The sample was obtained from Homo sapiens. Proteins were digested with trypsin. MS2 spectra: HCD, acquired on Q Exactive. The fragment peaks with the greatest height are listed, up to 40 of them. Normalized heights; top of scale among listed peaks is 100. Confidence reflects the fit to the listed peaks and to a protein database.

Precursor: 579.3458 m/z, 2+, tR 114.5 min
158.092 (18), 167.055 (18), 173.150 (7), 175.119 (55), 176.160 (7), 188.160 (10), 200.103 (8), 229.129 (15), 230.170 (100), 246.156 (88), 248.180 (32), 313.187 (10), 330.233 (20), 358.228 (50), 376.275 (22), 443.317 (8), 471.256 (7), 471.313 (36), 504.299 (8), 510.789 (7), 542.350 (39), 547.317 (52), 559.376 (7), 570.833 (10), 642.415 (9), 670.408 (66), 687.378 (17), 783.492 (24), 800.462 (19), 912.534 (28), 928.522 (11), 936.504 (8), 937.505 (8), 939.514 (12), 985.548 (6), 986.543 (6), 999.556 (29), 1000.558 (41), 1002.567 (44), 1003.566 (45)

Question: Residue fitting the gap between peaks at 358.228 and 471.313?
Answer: gap=113.085; residue=leucine or isoleucine (L/I); residue mass=113.084

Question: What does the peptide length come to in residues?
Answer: A total of 8 residues.

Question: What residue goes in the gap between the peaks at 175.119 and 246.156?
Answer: Measured gap 71.037 versus residue mass 71.037: a match to alanine (A).

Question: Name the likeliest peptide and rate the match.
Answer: [+229.1629]-QLAQLEAR
Confidence: confident, 99%

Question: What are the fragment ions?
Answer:
ion	m/z
y1	175.119
y2	246.156
y6	687.378
y7	800.462
b1	358.228
b2	471.313
b3	542.350
b4	670.408
b5	783.492
b6	912.534
y1-NH3	158.092
y2-NH3	229.129
y4-NH3	471.256
a1	330.233
a2	443.317
a4	642.415
precursor-NH3++	570.833
internal AQ	200.103
internal LAQ	313.187
tag ion	230.170

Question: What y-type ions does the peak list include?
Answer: y1, y2, y6 and y7.

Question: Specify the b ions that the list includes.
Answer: b1, b2, b3, b4, b5 and b6.

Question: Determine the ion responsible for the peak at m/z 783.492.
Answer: The identity of the m/z 783.492 peak is b5: the first 5 residues (QLAQL), charge 1+.

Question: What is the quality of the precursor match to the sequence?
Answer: With a calculated m/z of 579.3456, the error comes to +0.3 ppm.